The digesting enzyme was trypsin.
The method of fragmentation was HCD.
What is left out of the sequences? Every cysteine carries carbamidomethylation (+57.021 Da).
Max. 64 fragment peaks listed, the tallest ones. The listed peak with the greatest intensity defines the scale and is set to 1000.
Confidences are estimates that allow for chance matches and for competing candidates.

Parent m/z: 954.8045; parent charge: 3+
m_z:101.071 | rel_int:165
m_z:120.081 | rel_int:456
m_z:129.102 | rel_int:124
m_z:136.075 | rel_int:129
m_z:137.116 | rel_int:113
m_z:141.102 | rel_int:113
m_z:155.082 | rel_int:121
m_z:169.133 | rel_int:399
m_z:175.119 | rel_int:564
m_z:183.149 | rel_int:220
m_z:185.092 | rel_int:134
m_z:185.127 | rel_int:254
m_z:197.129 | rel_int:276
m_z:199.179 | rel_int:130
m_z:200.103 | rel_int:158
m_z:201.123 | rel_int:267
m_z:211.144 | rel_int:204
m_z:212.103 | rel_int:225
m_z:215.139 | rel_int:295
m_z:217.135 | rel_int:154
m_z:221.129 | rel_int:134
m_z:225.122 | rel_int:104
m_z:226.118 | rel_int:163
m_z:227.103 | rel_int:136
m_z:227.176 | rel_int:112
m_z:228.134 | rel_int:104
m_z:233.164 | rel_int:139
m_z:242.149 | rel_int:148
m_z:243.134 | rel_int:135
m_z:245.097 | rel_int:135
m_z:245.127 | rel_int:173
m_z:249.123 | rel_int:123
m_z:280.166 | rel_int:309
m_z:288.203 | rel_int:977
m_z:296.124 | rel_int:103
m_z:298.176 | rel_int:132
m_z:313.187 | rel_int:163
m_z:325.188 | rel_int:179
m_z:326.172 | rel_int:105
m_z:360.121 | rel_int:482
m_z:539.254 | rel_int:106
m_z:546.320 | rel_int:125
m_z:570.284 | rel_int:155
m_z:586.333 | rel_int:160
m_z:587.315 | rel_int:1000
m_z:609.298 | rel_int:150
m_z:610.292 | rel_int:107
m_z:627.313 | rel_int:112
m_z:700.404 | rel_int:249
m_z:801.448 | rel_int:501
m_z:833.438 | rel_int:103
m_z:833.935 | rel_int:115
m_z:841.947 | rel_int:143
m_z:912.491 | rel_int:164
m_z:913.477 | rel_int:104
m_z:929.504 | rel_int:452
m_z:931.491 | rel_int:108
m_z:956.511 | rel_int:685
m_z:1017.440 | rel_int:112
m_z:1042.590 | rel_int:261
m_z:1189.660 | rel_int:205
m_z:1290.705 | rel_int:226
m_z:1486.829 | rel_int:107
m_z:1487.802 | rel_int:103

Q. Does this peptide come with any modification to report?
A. Yes. Reportable: oxidation on M12.

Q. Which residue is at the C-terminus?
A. That is arginine (R).

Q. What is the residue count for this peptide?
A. 26 residues in total.

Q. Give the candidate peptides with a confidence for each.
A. ELAQNASSDTPM(+15.99)DPVTFIQTLPSDLR (confident)

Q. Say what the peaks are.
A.
ion	m/z
y1 +R	175.12
y2 +L	288.20
y5 +PSD	587.32
y6 +L	700.40
y7 +T	801.45
y8 +Q	929.50
y9 +I	1042.59
y10 +F	1189.66
y11 +T	1290.71
y13 +PV	1486.83
b2 +EL	243.13
b6	627.31
b10	1017.44
y5-NH3	570.28
y10-H2O++	586.33
b2-H2O	225.12
b6-H2O	609.30
a2	215.14
internal PV-CO	169.13
internal LP-CO	183.15
internal PS	185.09
internal LA	185.13
internal PV	197.13
internal AQ	200.10
internal VT	201.12
internal LP	211.14
internal TF-CO	221.13
internal IQ	242.15
internal PM(+15.99)	245.10
internal TF	249.12
internal PVT-H2O	280.17
internal PVT	298.18
internal LAQ	313.19
internal PM(+15.99)D	360.12
imm Q	101.07
imm F	120.08